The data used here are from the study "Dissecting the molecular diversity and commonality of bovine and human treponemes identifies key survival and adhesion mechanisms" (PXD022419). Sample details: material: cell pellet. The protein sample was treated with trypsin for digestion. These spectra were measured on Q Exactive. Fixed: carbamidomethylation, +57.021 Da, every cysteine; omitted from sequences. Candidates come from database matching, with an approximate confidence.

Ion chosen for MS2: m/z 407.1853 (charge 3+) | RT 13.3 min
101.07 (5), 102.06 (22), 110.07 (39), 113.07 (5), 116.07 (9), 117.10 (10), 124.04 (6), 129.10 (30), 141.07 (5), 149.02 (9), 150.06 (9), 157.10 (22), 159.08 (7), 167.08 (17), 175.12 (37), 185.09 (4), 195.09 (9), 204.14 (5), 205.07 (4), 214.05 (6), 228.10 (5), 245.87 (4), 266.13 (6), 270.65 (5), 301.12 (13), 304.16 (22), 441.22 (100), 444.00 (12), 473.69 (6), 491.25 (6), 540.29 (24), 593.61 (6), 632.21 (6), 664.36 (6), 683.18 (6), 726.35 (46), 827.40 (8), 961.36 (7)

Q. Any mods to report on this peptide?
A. Yes. Present: oxidation on M2.

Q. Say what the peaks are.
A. 102.06 (imm(E)) | 110.07 (imm(H)) | 141.07 (int TG-18) | 159.08 (int TG) | 175.12 (y1) | 185.09 (b2-64) | 205.07 (int M[Oxidation]G) | 270.65 (y4^2) | 304.16 (y2) | 441.22 (y3) | 540.29 (y4) | 726.35 (y6) | 827.40 (y7)

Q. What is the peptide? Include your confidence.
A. TM[Oxidation]GSTGEVHER (secure, 98%)

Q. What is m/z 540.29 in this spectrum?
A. The identity of the m/z 540.29 peak is y4: the last 4 residues (VHER), charge 1+.

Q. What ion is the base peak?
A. m/z 441.22 is y3: the last 3 residues (HER), charge 1+.

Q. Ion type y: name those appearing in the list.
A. y1, y2, y3, y4, y6 and y7.